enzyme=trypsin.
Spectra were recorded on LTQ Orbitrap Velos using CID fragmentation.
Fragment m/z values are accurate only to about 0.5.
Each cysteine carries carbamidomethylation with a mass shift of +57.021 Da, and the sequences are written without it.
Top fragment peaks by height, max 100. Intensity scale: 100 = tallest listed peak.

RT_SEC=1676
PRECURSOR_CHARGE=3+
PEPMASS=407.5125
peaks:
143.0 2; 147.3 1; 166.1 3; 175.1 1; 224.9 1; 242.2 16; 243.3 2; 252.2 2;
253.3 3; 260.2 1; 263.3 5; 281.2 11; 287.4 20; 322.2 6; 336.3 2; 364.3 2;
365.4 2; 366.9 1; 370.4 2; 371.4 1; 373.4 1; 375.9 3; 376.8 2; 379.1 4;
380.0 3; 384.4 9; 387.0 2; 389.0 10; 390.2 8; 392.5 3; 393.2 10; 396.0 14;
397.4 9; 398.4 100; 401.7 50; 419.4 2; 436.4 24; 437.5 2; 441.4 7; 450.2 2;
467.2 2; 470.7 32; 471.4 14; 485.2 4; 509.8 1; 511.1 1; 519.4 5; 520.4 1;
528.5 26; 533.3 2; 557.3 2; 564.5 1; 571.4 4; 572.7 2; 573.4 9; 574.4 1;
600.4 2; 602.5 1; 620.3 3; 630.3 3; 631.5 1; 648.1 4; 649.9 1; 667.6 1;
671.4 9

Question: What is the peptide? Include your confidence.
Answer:
* (+27.99)-HDFGYHNFR (confidence 90%)

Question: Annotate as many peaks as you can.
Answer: 401.7 -> prec-H2O^3 | 470.7 -> y7^2 | 528.5 -> y8^2 | 436.4 -> y3 | 287.4 -> y4^2 | 281.2 -> b2 | 393.2 -> b6^2 | 397.4 -> y6^2 | 384.4 -> b6-H2O^2 | 573.4 -> y4 | 322.2 -> y2 | 485.2 -> b4 | 648.1 -> b5 | 166.1 -> b1 | 630.3 -> b5-H2O | 437.5 -> y3 13C | 574.4 -> y4 13C

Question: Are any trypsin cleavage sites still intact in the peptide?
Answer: None.

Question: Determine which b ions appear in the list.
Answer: b1, b2, b4, b5 and b6.